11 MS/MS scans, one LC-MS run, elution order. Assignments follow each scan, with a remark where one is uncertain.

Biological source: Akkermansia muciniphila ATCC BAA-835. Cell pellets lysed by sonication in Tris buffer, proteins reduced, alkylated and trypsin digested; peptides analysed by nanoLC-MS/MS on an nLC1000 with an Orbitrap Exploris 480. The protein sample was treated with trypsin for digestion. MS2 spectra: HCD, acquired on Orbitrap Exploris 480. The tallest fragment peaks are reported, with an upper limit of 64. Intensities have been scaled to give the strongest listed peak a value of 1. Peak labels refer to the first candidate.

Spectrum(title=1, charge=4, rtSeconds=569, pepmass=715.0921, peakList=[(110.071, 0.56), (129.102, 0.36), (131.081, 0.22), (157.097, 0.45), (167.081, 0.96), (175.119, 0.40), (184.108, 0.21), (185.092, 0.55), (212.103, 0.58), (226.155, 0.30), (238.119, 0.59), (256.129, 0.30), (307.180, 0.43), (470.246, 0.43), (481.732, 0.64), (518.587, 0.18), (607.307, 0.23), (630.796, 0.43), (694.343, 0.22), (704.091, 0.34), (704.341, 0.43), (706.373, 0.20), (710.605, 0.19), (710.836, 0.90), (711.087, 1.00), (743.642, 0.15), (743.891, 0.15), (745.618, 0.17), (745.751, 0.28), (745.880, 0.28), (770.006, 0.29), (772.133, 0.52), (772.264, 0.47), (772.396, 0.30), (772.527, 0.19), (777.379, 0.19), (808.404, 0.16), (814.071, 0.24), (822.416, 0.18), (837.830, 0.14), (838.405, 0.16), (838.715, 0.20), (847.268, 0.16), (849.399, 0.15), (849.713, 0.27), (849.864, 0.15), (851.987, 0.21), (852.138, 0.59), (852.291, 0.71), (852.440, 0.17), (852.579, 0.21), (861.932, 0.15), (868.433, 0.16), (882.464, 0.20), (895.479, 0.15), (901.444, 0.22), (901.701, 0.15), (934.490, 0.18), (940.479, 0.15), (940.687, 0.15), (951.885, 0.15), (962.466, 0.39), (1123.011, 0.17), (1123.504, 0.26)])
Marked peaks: 175.119 is y_1, 307.180 is y_5^2, 777.379 is y_13^2, 518.587 is y_13^3, 838.405 is y_21^3, 1123.011 is b_19^2, 710.836 is prec-17^4, 711.087 is prec-17^4 isotope, 1123.504 is b_19^2 isotope
Proposed peptides:
* TSRPSPKEEYEGNPEREEENRPAR	60%
* something else	40%

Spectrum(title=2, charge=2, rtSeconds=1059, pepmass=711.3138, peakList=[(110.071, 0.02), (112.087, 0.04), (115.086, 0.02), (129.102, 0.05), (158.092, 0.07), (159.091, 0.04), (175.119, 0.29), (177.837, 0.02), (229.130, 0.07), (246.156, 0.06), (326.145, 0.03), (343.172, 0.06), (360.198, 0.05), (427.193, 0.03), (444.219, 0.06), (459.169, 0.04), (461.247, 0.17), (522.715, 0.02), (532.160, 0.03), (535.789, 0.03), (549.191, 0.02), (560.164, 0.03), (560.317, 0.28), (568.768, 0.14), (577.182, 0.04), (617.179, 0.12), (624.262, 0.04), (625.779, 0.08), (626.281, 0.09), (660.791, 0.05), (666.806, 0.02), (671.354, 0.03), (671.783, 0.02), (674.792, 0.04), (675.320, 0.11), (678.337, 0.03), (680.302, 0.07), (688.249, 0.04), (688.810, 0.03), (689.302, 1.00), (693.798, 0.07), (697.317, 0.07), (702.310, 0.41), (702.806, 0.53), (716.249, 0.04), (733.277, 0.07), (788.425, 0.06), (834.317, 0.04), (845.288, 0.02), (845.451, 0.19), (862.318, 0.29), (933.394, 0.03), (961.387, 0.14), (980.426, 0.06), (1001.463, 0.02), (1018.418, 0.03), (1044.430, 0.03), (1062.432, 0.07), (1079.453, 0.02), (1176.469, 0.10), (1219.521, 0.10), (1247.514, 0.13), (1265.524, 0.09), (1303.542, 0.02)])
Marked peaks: 175.119 is y_1, 246.156 is y_2, 360.198 is y_3, 933.394 is b_8, 1062.432 is b_9, 1176.469 is b_10, 1247.514 is b_11, 624.262 is b_11^2, 158.092 is y_1-17, 229.130 is y_2-17, 343.172 is y_3-17, 1044.430 is b_9-18, 522.715 is b_9-18^2, 1219.521 is a_11, 702.310 is prec-18^2, 702.806 is prec-17^2, 110.071 is imm(H), 112.087 is imm(R-17)
Proposed peptides:
* MLHYGCMPENAR	85%
* something else	15%
Monoisotopic mass: 1420.6050 Da; Matched intensity: 35%; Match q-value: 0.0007

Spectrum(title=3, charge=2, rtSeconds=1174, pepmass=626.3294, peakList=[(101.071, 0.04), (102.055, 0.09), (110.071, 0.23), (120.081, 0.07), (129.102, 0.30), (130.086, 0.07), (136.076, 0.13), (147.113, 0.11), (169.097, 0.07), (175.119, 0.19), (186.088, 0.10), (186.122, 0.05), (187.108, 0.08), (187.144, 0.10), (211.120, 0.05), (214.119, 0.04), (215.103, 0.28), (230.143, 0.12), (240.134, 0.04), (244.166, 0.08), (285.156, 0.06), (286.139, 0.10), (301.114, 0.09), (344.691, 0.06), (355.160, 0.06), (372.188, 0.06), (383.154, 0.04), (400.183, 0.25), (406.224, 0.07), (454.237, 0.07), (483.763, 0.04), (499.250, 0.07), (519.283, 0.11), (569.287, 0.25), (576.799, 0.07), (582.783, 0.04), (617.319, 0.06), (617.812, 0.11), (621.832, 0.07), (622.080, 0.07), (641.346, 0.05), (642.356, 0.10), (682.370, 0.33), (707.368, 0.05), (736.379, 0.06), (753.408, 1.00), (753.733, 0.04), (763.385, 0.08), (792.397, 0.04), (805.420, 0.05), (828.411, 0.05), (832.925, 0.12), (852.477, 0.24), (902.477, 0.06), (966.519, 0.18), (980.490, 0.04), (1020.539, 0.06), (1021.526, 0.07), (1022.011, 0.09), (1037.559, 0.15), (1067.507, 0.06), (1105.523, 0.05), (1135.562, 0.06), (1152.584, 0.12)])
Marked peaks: 175.119 is y_1, 406.224 is y_3, 569.287 is y_4, 682.370 is y_5, 753.408 is y_6, 852.477 is y_7, 966.519 is y_8, 483.763 is y_8^2, 1037.559 is y_9, 519.283 is y_9^2, 1152.584 is y_10, 576.799 is y_10^2, 215.103 is b_2, 286.139 is b_3, 400.183 is b_4, 499.250 is b_5, 736.379 is y_6-17, 1020.539 is y_9-17, 1135.562 is y_10-17, 383.154 is b_4-17, 187.108 is a_2, 372.188 is a_4, 617.319 is prec-18^2, 617.812 is prec-17^2, 186.088 is internal AN, 186.122 is internal NV-28, 214.119 is internal NV, 285.156 is internal ANV, 301.114 is internal DAN, 136.076 is imm(Y)
Proposed peptides:
* VDANVALYCKR	99%
Monoisotopic mass: 1250.6441 Da; Matched intensity: 62%; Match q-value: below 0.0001; From protein: Chaperone protein HtpG (htpG, B2UP42); Organism: Akkermansia muciniphila

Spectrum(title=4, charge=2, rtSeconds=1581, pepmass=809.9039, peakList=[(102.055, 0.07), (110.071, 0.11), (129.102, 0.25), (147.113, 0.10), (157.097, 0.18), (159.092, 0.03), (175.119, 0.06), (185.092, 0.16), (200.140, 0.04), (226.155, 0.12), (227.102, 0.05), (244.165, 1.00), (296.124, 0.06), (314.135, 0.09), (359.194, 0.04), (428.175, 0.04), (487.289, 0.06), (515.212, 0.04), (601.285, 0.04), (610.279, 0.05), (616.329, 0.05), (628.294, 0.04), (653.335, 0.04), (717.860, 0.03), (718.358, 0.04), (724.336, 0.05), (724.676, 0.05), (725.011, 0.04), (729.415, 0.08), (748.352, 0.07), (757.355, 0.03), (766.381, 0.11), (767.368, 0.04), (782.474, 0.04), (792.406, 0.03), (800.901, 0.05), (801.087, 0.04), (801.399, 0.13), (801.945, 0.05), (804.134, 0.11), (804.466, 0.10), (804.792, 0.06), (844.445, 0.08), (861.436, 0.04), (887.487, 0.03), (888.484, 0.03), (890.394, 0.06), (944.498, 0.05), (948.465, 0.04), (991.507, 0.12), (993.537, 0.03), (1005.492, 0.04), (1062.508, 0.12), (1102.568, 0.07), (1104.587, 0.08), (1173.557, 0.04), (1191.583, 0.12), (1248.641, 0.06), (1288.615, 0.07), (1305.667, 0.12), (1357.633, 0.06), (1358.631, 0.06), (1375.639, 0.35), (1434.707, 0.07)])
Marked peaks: 147.113 is y_1, 244.165 is y_2, 359.194 is y_3, 487.289 is y_4, 616.329 is y_5, 729.415 is y_6, 844.445 is y_7, 991.507 is y_8, 1104.587 is y_9, 1248.641 is y_11, 1305.667 is y_12, 653.335 is y_12^2, 1434.707 is y_13, 717.860 is y_13^2, 766.381 is y_14^2, 185.092 is b_2, 314.135 is b_3, 428.175 is b_5, 515.212 is b_6, 628.294 is b_7, 890.394 is b_9, 1375.639 is b_13, 129.102 is y_1-18, 226.155 is y_2-18, 296.124 is b_3-18, 610.279 is b_7-18, 757.355 is b_8-18, 1357.633 is b_13-18, 157.097 is a_2, 800.901 is prec-18^2, 801.399 is prec-17^2, 227.102 is internal PE, 102.055 is imm(E), 718.358 is y_13^2 isotope, 1358.631 is b_13-18 isotope
Proposed peptides:
* SPEGGSLFDLEKDPK	99%
Monoisotopic mass: 1617.7886 Da; Matched intensity: 71%; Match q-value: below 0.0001; From protein: Sulfatase (Amuc_0121, B2ULS2); Organism: Akkermansia muciniphila

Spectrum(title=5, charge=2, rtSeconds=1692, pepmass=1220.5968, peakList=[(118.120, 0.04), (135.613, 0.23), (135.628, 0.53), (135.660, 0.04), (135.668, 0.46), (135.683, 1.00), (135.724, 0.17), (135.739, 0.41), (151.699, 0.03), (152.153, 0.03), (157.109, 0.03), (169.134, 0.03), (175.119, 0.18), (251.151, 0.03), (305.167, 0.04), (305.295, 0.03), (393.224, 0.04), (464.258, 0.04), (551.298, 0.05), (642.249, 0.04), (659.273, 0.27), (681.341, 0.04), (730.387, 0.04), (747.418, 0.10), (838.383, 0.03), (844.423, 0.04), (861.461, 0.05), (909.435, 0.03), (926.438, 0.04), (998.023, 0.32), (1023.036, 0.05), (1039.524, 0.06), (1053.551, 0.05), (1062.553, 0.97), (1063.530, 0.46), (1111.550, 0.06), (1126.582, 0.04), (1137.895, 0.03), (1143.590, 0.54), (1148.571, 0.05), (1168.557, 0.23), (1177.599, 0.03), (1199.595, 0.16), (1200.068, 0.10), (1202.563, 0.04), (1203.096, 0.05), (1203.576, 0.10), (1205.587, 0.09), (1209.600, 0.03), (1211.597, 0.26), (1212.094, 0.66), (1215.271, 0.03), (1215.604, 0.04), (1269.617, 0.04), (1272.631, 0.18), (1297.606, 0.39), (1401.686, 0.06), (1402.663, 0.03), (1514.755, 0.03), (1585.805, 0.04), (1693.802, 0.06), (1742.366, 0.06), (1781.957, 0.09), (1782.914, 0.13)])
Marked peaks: 175.119 is y_1, 393.224 is y_3, 464.258 is y_4, 551.298 is y_5, 747.418 is y_7, 861.461 is y_8, 1143.590 is y_11, 1272.631 is y_12, 1401.686 is y_13, 1514.755 is y_14, 1585.805 is y_15, 998.023 is y_19^2, 1062.553 is y_20^2, 1148.571 is y_22^2, 659.273 is b_7, 926.438 is b_10, 1039.524 is b_11, 1168.557 is b_12, 1297.606 is b_13, 1693.802 is b_17, 157.109 is y_1-18, 730.387 is y_7-17, 844.423 is y_8-17, 1126.582 is y_11-17, 1053.551 is y_20-18^2, 1111.550 is y_21-17^2, 642.249 is b_7-17, 838.383 is b_9-17, 1269.617 is a_13, 1211.597 is prec-18^2, 1212.094 is prec-17^2
Proposed peptides:
* SGGDEGRPVALEEPGQNPVSAAFR	99%
Monoisotopic mass: 2439.1779 Da; Matched intensity: 52%; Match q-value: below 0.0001; From protein: Iron-sulfur cluster carrier protein (Amuc_2037, B2UP76); Organism: Akkermansia muciniphila

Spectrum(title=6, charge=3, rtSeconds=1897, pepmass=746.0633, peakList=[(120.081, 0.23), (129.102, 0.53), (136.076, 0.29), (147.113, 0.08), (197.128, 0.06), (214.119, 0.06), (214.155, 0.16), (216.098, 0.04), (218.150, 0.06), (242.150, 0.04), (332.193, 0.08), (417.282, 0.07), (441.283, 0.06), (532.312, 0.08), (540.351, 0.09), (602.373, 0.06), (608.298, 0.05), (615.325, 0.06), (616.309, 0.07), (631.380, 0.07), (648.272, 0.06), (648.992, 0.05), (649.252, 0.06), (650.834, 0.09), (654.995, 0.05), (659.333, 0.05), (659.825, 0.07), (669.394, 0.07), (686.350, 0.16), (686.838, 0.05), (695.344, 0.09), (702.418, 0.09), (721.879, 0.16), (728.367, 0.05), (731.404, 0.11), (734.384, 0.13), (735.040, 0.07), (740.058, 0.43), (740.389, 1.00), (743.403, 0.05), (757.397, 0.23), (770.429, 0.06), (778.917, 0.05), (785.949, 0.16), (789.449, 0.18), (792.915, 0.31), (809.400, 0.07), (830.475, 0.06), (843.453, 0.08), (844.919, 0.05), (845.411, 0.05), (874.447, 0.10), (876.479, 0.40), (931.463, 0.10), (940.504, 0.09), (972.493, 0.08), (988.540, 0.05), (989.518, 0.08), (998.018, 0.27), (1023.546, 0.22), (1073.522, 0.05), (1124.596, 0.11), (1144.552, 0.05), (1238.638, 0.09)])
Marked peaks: 147.113 is y_1, 218.150 is y_2, 332.193 is y_3, 731.404 is y_7, 830.475 is y_8, 988.540 is y_10, 785.949 is y_15^2, 940.504 is y_18^2, 998.018 is y_19^2, 242.150 is b_2, 129.102 is y_1-18, 648.272 is b_6-18, 649.252 is b_6-17, 616.309 is b_11-17^2, 659.333 is b_12-18^2, 659.825 is b_12-17^2, 695.344 is b_13-17^2, 809.400 is b_15-17^2, 844.919 is b_16-17^2, 214.155 is a_2, 740.058 is prec-18^3, 740.389 is prec-17^3
Proposed peptides:
* QIDGHDIRAIESAVEAAKNAK	99%
Monoisotopic mass: 2235.1608 Da; Matched intensity: 45%; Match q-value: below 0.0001; From protein: Transketolase (Amuc_0530, B2UNZ8); Organism: Akkermansia muciniphila

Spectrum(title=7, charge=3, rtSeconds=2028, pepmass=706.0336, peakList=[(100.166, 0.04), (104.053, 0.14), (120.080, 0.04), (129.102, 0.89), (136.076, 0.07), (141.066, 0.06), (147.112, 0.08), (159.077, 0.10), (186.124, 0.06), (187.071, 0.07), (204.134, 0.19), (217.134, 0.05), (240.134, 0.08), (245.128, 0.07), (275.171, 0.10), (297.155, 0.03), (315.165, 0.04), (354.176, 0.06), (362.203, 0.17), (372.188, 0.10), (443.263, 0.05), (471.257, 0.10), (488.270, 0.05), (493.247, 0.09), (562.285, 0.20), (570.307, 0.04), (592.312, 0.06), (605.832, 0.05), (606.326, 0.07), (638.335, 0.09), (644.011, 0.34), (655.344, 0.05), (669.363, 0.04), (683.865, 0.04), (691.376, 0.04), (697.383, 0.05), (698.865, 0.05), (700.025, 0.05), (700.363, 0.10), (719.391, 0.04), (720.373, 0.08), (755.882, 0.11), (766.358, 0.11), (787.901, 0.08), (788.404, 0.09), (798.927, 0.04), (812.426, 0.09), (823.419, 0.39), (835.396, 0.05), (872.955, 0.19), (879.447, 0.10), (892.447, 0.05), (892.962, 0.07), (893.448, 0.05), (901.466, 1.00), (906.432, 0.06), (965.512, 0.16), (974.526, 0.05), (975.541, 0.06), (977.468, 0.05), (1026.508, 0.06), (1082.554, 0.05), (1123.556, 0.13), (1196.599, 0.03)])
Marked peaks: 147.112 is y_1, 204.134 is y_2, 275.171 is y_3, 362.203 is y_4, 493.247 is y_5, 606.326 is y_6, 720.373 is y_7, 835.396 is y_8, 906.432 is y_9, 977.468 is y_10, 787.901 is y_15^2, 823.419 is y_16^2, 872.955 is y_17^2, 901.466 is y_18^2, 965.512 is y_19^2, 644.011 is y_19^3, 187.071 is b_2, 315.165 is b_3, 372.188 is b_4, 471.257 is b_5, 570.307 is b_11^2, 605.832 is b_12^2, 698.865 is b_14^2, 755.882 is b_15^2, 812.426 is b_16^2, 129.102 is y_1-18, 186.124 is y_2-18, 297.155 is b_3-18, 354.176 is b_4-18, 159.077 is a_2, 443.263 is a_5, 700.025 is prec-18^3, 700.363 is prec-17^3, 104.053 is imm(M), 788.404 is y_15^2 isotope
Proposed peptides:
* GEKGVAARLQEAADNLMSAGK	99%
Monoisotopic mass: 2115.0743 Da; Matched intensity: 74%; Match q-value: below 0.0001; From protein: Fructose-bisphosphate aldolase (Amuc_0721, B2UQ23); Organism: Akkermansia muciniphila

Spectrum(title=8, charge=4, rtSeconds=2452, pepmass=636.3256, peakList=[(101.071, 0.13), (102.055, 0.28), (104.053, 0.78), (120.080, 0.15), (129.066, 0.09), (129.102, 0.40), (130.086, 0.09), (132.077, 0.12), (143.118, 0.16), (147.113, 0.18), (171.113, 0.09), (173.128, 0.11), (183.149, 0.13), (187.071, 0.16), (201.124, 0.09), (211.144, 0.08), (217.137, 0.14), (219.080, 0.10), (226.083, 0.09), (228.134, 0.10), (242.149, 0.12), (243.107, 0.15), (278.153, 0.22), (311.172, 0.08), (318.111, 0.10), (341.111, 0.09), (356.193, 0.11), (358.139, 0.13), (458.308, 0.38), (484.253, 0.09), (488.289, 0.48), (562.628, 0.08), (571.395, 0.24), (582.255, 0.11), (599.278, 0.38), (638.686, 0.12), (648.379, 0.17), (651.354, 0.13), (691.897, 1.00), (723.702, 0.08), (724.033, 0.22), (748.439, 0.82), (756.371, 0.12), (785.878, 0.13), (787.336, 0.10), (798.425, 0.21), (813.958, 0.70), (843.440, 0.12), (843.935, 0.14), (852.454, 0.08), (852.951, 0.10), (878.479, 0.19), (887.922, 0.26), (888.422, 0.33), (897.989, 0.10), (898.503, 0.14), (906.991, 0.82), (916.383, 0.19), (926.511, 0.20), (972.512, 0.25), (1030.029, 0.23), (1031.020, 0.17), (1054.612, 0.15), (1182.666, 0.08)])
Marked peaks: 147.113 is y_1, 278.153 is y_2, 488.289 is y_4, 651.354 is y_5, 798.425 is y_6, 926.511 is y_7, 1054.612 is y_8, 1182.666 is y_9, 648.379 is y_10^2, 691.897 is y_11^2, 748.439 is y_12^2, 813.958 is y_13^2, 878.479 is y_14^2, 906.991 is y_15^2, 972.512 is y_16^2, 1030.029 is y_17^2, 129.066 is b_2, 242.149 is b_3, 356.193 is b_4, 484.253 is b_5, 599.278 is b_6, 787.336 is b_8, 916.383 is b_9, 129.102 is y_1-18, 130.086 is y_1-17, 897.989 is y_15-18^2, 582.255 is b_6-17, 101.071 is a_2, 143.118 is internal GL-28, 171.113 is internal GL, 173.128 is internal LS-28, 183.149 is internal PL-28, 187.071 is internal GE, 201.124 is internal LS, 211.144 is internal PL, 228.134 is internal LN, 243.107 is internal NQ, 318.111 is internal MGE, 102.055 is imm(E), 104.053 is imm(M), 120.080 is imm(F)
Proposed peptides:
* AGLNQDMGEMLSLQKKFYPLMK	99%
Monoisotopic mass: 2541.2794 Da; Matched intensity: 74%; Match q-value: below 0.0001; From protein: 4-hydroxy-tetrahydrodipicolinate synthase (dapA, B2UMF2); Organism: Akkermansia muciniphila

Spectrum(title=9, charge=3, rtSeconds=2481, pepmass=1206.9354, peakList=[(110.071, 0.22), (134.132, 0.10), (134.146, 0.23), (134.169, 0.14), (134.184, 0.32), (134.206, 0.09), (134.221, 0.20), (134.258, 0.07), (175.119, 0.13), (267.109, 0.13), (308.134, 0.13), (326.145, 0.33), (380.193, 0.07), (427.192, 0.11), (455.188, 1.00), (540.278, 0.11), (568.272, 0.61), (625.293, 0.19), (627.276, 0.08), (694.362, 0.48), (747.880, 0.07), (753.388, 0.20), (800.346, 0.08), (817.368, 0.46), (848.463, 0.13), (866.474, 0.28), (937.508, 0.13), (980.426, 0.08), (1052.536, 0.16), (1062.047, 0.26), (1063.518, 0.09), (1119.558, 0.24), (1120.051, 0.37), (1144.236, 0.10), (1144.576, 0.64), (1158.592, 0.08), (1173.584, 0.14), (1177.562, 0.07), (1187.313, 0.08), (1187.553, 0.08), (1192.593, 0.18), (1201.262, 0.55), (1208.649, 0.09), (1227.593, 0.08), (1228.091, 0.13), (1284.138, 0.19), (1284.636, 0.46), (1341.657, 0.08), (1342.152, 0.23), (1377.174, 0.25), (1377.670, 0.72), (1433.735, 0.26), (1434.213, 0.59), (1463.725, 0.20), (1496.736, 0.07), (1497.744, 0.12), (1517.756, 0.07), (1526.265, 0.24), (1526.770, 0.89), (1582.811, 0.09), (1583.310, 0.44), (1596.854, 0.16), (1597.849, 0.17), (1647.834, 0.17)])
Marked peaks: 175.119 is y_1, 694.362 is y_5, 1062.047 is y_17^2, 1119.558 is y_18^2, 1227.593 is y_20^2, 1284.138 is y_21^2, 1341.657 is y_22^2, 1377.174 is y_23^2, 1497.744 is y_25^2, 1526.265 is y_26^2, 1582.811 is y_27^2, 1144.236 is y_29^3, 326.145 is b_3, 455.188 is b_4, 568.272 is b_5, 625.293 is b_6, 753.388 is b_7, 866.474 is b_8, 937.508 is b_9, 1052.536 is b_10, 1496.736 is b_14, 1063.518 is b_20^2, 1517.756 is y_26-17^2, 308.134 is b_3-18, 848.463 is b_8-18, 427.192 is a_4, 540.278 is a_5, 1201.262 is prec-17^3, 267.109 is internal HE, 380.193 is internal HEI, 110.071 is imm(H), 1120.051 is y_18^2 isotope, 1228.091 is y_20^2 isotope, 1284.636 is y_21^2 isotope, 1342.152 is y_22^2 isotope, 1377.670 is y_23^2 isotope
Proposed peptides:
* TSHEIGKIADITDDTLNGMIKQEWLDSFRER	90%
Monoisotopic mass: 3617.7784 Da; Matched intensity: 59%; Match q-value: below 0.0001; From protein: Pyruvate flavodoxin/ferredoxin oxidoreductase domain protein (Amuc_0799, B2UQ98); Organism: Akkermansia muciniphila

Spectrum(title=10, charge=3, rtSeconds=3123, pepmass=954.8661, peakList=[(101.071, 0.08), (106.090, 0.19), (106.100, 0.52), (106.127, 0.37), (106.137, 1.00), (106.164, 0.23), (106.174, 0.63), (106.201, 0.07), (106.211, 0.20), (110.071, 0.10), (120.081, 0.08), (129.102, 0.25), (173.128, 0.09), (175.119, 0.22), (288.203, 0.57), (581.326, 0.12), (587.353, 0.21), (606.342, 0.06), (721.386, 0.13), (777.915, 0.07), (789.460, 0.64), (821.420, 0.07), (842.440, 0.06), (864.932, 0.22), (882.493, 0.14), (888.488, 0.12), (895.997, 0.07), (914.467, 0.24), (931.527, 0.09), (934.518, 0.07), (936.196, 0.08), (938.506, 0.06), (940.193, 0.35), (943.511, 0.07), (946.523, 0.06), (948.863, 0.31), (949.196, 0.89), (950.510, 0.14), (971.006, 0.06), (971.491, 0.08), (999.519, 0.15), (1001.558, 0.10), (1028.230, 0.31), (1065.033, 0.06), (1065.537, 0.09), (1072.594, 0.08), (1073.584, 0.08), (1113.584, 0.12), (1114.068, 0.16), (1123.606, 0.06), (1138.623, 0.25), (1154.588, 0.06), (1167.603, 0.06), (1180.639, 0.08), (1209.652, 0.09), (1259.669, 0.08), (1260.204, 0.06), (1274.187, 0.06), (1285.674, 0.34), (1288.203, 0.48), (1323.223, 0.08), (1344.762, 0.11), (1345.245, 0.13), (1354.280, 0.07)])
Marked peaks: 175.119 is y_1, 288.203 is y_2, 587.353 is y_5, 888.488 is y_8, 1001.558 is y_9, 1072.594 is y_10, 1209.652 is y_11, 789.460 is y_14^2, 882.493 is y_16^2, 1285.674 is b_12, 721.386 is b_13^2, 895.997 is b_16^2, 931.527 is b_17^2, 1138.623 is b_21^2, 1288.203 is b_24^2, 1344.762 is b_25^2, 938.506 is y_17-17^2, 1123.606 is y_20-17^2, 1323.223 is y_24-17^2, 173.128 is a_2, 948.863 is prec-18^3, 949.196 is prec-17^3, 101.071 is imm(Q), 110.071 is imm(H)
Proposed peptides:
* TVQSALTIREADRIVHALTAELGELR	90%
Monoisotopic mass: 2861.5723 Da; Matched intensity: 44%; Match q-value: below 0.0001; From protein: Prepilin-type N-terminal cleavage/methylation domain-containing protein (Amuc_1524, B2ULF8); Organism: Akkermansia muciniphila

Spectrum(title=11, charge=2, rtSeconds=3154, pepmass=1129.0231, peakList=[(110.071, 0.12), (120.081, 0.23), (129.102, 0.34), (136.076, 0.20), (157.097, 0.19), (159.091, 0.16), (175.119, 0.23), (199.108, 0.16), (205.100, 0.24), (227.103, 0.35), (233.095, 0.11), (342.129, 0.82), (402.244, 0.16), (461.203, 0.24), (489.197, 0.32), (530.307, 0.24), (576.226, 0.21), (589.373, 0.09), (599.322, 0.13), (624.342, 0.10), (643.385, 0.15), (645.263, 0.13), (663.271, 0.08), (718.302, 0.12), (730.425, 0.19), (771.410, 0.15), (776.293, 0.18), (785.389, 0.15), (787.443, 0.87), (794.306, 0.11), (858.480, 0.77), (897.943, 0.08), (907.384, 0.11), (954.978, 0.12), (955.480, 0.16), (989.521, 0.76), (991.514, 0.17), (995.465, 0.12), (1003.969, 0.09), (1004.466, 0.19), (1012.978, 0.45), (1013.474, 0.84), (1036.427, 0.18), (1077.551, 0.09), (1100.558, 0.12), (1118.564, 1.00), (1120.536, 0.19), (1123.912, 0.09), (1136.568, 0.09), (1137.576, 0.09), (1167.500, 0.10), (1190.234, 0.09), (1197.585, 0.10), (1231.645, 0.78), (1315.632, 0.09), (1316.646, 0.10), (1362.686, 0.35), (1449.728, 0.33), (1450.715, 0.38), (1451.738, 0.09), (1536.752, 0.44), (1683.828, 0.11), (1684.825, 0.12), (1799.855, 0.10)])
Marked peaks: 175.119 is y_1, 402.244 is y_3, 530.307 is y_4, 643.385 is y_5, 730.425 is y_6, 787.443 is y_7, 858.480 is y_8, 989.521 is y_9, 1118.564 is y_10, 1231.645 is y_11, 1362.686 is y_12, 1449.728 is y_13, 1536.752 is y_14, 1683.828 is y_15, 1012.978 is y_18^2, 233.095 is b_2, 1100.558 is y_10-18, 1003.969 is y_18-18^2, 1004.466 is y_18-17^2, 205.100 is a_2, 199.108 is internal PE-28, 227.103 is internal PE, 342.129 is internal PED, 489.197 is internal PEDF, 120.081 is imm(F), 1013.474 is y_18^2 isotope, 1684.825 is y_15 isotope
Proposed peptides:
* TMPEDFSSMLEMAGSLQNLR	99%
Monoisotopic mass: 2256.0225 Da; Matched intensity: 67%; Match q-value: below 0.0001; From protein: ATP-dependent nuclease subunit B-like protein (Amuc_1562, B2ULJ6); Organism: Akkermansia muciniphila